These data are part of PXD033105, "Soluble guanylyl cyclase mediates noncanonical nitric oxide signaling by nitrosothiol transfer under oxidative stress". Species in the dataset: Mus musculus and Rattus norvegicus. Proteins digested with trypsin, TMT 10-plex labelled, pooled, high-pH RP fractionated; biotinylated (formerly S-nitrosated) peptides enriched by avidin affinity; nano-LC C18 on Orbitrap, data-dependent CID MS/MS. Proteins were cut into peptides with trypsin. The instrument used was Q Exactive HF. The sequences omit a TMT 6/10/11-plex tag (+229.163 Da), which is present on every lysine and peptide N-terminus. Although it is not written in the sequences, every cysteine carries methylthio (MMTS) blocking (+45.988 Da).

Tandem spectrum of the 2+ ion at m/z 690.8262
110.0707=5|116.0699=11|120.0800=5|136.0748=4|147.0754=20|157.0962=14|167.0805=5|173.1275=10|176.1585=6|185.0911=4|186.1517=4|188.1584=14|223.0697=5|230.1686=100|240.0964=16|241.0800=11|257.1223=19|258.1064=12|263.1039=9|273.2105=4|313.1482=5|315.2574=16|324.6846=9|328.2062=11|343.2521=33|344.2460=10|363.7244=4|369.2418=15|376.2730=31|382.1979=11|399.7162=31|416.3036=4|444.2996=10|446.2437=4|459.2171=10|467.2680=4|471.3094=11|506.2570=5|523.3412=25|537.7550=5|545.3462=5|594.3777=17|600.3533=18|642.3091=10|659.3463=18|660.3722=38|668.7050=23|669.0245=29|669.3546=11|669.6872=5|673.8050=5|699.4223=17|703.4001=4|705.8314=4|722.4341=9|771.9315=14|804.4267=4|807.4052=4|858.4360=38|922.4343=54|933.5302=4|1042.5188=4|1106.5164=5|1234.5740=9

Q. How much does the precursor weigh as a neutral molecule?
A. 1379.638 Da, the result of (m/z minus 1.00728) times 2.

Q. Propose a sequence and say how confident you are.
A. {"LTTDM[Oxidation]DPSQQ": "confident, 99%"}

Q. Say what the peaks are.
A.
  147.0754 y1
  459.2171 y4
  343.2521 b1
  444.2996 b2
  545.3462 b3
  660.3722 b4
  807.4052 b5
  922.4343 b6
  1106.5164 b8
  1234.5740 b9
  257.1223 y2-H2O
  258.1064 y2-NH3
  858.4360 b6-CH4SO
  1042.5188 b8-CH4SO
  315.2574 a1
  416.3036 a2
  313.1482 int(PSQ)
  230.1686 whole tag

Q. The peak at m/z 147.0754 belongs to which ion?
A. The peak at m/z 147.0754 belongs to y1, i.e. the last residue (Q), charge 1+.

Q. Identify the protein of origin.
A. Intersectin-1 (Itsn1, Q9Z0R4, Mus musculus), residues 1204 to 1213; it is shared, with other genes numbering 1.